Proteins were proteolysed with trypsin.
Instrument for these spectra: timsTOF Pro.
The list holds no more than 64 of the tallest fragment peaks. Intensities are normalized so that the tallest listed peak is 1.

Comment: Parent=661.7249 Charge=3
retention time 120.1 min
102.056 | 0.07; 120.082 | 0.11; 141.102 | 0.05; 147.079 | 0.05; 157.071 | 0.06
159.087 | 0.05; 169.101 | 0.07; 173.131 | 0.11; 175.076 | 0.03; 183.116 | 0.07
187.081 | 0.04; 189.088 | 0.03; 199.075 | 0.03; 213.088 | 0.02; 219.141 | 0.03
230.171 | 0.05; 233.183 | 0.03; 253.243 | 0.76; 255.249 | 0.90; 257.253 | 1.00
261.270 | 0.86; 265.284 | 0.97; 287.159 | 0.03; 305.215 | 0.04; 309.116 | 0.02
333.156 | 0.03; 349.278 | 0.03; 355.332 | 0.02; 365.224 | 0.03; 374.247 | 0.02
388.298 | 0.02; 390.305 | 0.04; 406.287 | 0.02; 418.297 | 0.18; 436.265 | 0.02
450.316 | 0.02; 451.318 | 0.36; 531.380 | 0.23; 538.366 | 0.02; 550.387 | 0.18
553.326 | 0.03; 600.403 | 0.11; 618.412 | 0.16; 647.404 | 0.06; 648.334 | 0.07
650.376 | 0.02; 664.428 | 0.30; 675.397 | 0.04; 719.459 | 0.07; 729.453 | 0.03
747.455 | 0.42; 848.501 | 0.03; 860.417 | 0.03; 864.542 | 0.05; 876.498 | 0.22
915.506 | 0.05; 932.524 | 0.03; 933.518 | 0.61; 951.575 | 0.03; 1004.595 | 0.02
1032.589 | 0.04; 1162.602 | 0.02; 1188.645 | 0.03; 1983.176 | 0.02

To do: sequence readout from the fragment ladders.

In neutral form, the 3+ precursor at m/z 661.7249 has a mass of 1982.153 Da.

Starting from water plus a proton (19.018), the y series reads from the C-terminus:
y1 451.318: +432.300 = K(+304.21)
y2 550.387: +99.069 = V
y3 664.428: +114.041 = N
y5 864.542: +200.114 = perhaps L/I + S, or T + V (order unknown)
y6 951.575: +87.033 = S
Taking the last y ion from MH+ leaves 1031.59 = residues not identified by this step

For the b series, read from the N-terminus and start from a proton (1.007):
b1 418.297: +417.290 = L/I with the terminal +304.21
b2 531.380: +113.083 = L/I
b3 618.412: +87.032 = S
b4 747.455: +129.043 = E
b5 876.498: +129.043 = E
b6 933.518: +57.020 = G
b7 1032.589: +99.071 = V

Combined: (+304.21)-LLSEEGVS{200.114}NVK(+304.21). These steps give only the mass of each gap. Each L may be isoleucine.

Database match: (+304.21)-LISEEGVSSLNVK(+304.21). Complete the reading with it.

SL accounts for the 200.114 gap (calc. 200.116).
Total: 1982.155 Da calculated, 1982.153 Da from the precursor.

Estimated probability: 99%
Peaks accounted for: 102.056 imm E, 305.215 whole tag, 390.305 a1, 418.297 b1, 451.318 y1, 531.380 b2, 550.387 y2, 600.403 b3-H2O, 618.412 b3, 647.404 y3-NH3, 664.428 y3, 719.459 a4, 747.455 b4, 848.501 a5, 864.542 y5, 876.498 b5, 915.506 b6-H2O, 933.518 b6, 951.575 y6, 1004.595 a7, 1032.589 b7, 1188.645 b9-H2O